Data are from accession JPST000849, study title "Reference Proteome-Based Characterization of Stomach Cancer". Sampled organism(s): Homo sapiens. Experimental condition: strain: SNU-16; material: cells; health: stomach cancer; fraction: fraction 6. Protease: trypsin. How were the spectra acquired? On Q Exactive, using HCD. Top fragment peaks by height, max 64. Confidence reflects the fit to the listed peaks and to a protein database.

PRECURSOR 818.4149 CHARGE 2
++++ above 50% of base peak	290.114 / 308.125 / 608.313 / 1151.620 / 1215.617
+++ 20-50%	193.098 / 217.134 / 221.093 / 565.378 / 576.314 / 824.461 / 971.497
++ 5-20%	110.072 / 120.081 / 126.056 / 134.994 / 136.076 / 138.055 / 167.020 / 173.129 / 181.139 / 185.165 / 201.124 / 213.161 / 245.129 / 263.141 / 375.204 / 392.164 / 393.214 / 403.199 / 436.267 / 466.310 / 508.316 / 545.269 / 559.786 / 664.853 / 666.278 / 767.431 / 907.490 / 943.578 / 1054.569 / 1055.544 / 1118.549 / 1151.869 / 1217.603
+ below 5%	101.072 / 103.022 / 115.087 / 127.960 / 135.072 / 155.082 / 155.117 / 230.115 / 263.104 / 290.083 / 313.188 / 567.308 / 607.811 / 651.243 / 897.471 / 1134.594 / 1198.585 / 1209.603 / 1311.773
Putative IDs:
1. GYSIPFM[Oxidation]GSDVSVVR[Label:13C(6)] (0.99)
Monoisotopic mass: 1634.8070 Da
Precursor error: +5.1 ppm
Matched intensity: 75%
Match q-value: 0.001
Protein match: Saccharopine dehydrogenase-like oxidoreductase (SCCPDH, Q8NBX0)
Location: 243-257
Measured neutral mass: 1634.815 Da
Residues whose order the peaks leave open: G1-Y2, S9-D10, S12-V14
Assignments: y1 = 181.139, y4 = 466.310, y5 = 565.378, y7 = 767.431, y8 = 824.461, y9 = 971.497, y10(2+) = 559.786, y11 = 1215.617, y11(2+) = 608.313, y12(2+) = 664.853, b2 = 221.093, b3 = 308.125, y10-64 = 1054.569, y11-64 = 1151.620, y11-17 = 1198.585, y11-64(2+) = 576.314, b3-18 = 290.114, b4-18 = 403.199, a2 = 193.098, internal SI-28 = 173.129, internal SI = 201.124, internal PF-28 = 217.134, internal PF = 245.129, internal PFM[Oxidation] = 392.164, internal PFM[Oxidation]GSD = 651.243, imm(F) = 120.081, imm(Y) = 136.076